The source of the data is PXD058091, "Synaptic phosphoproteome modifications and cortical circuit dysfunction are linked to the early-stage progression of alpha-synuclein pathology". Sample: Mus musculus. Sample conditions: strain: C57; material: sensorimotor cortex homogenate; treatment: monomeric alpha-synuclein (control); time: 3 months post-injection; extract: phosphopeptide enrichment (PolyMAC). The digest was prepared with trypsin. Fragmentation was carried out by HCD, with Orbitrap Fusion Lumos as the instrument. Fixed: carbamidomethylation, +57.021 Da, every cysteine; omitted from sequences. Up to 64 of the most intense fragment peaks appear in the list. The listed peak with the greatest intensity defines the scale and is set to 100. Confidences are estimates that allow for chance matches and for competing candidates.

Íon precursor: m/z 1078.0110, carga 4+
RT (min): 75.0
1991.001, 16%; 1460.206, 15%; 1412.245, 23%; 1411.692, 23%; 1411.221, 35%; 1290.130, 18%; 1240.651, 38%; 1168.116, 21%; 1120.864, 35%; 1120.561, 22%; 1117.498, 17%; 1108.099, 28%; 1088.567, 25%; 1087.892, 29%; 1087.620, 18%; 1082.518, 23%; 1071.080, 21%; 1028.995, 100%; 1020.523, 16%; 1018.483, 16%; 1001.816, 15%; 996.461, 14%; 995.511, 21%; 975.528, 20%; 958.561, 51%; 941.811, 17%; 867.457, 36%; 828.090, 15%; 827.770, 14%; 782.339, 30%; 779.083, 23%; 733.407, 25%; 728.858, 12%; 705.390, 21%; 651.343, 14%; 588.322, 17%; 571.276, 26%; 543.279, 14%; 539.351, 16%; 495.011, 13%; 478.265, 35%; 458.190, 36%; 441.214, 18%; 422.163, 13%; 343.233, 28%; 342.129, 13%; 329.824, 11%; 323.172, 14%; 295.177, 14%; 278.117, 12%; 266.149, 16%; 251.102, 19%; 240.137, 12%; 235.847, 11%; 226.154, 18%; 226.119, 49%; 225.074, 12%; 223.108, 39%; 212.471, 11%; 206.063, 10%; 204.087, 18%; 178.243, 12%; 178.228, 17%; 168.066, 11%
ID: SYEPSSGEIPQSQPEDPVS(ph)PKPSPTFMELEPKPTTSSIK
How sure: high
Modified residues: phosphorylation on S19
Calculated monoisotopic mass: 4308.0073 Da
Error: +1.8 ppm
Backbone bonds with an ion: 9 of 38
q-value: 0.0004
From protein: 480-kDa ankyrinG (Ank3, W6PPR4)
Position in protein: 2165-2203
Organism: Mus musculus
Residues whose order the peaks leave open: S1-Y2, E3-I9, P10-Q13, E15-S19, P20-K21, P22-L29, P31-K32, P33-K39
Peaks accounted for:
* 223.108 = a2+
* 251.102 = b2+
* 342.129 = PED internal
* 441.214 = PQSQ internal
* 458.190 = PSSGE internal
* 571.276 = PSSGEI internal
* 733.407 = y7+
* 958.561 = y9+
* 995.511 = y18++
* 1087.620 = y10+
* 1108.099 = y20++
* 1120.561 = y30+++
* 1240.651 = y23-H3PO4++
* 1411.221 = y26-H3PO4++
* 1411.692 = y25++
* 1460.206 = y26++